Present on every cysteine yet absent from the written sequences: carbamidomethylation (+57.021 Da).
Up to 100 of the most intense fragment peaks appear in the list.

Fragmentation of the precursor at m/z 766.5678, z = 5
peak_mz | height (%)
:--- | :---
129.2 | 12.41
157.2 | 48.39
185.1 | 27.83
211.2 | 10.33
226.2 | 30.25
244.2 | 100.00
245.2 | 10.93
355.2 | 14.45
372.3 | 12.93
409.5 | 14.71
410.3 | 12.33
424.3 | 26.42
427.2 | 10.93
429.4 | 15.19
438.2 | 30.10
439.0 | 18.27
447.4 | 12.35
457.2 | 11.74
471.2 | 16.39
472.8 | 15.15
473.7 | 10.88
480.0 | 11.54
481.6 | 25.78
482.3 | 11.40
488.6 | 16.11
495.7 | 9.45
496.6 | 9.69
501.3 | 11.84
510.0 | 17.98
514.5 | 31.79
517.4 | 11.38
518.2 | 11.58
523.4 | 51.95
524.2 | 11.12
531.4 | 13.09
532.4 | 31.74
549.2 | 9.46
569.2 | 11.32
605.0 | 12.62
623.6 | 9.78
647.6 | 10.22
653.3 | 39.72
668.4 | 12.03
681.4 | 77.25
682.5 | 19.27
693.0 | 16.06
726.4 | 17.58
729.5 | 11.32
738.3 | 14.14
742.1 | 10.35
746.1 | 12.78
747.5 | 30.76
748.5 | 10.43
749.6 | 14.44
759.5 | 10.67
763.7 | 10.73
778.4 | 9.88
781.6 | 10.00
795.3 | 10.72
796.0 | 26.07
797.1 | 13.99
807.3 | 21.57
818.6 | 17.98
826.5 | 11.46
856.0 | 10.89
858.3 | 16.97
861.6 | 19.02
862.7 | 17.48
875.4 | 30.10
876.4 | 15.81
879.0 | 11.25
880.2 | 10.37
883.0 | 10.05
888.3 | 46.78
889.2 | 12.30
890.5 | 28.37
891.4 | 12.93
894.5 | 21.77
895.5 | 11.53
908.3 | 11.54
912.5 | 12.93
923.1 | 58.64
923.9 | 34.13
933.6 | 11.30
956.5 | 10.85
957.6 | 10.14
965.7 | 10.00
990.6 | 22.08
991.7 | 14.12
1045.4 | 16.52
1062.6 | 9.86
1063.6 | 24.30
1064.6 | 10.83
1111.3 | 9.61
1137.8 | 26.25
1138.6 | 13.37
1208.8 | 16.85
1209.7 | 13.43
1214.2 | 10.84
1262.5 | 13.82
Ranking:
1. SPQNSHSHSTPSSSVRPNS(+79.97)PSPTALAFGDHPIVQPK, probability 30%
2. SPQNSHSHSTPSS(+79.97)SVRPNSPSPTALAFGDHPIVQPK, probability 20%
3. SPQNSHSHSTPSSS(+79.97)VRPNSPSPTALAFGDHPIVQPK, probability 15%
4. SPQNSHSHSTPS(+79.97)SSVRPNSPSPTALAFGDHPIVQPK, probability 15%
5. other, probability 20%
The site of the modification is ambiguous.
Neutral mass: 3827.803 Da
Ions assigned, assuming the first:
129.2,y1-H2O
157.2,a2
185.1,b2
226.2,y2-H2O
244.2,y2
372.3,y3
427.2,b4
438.2,b8++
471.2,y4
514.5,b5
532.4,b10++
653.3,b19-H3PO4+++
681.4,y6
682.5,y6 13C
738.3,b7
747.5,precursor-H3PO4^5
818.6,y7
875.4,b8
876.4,b8 13C
888.3,y17++
923.1,y26+++
933.6,y8
990.6,y9
991.7,y9 13C
1063.6,b10
1064.6,b10 13C
1137.8,y10
1138.6,y10 13C
1208.8,y11
1209.7,y11 13C

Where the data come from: Sample source (organism): Homo sapiens. Recorded for this sample: strain: HEK293T; material: cell lysate, soluble fraction; genotype: overexpression of SFB-tagged TLK1 wild type; treatment: bait SFB-TLK1; time: 24 hours after transfection; medium: DMEM with 10% fetal bovine serum; extract: tandem affinity purification (streptavidin, S-protein). MS instrument: Orbitrap Fusion. Low-resolution MS/MS; allow 0.5 m/z on fragment masses.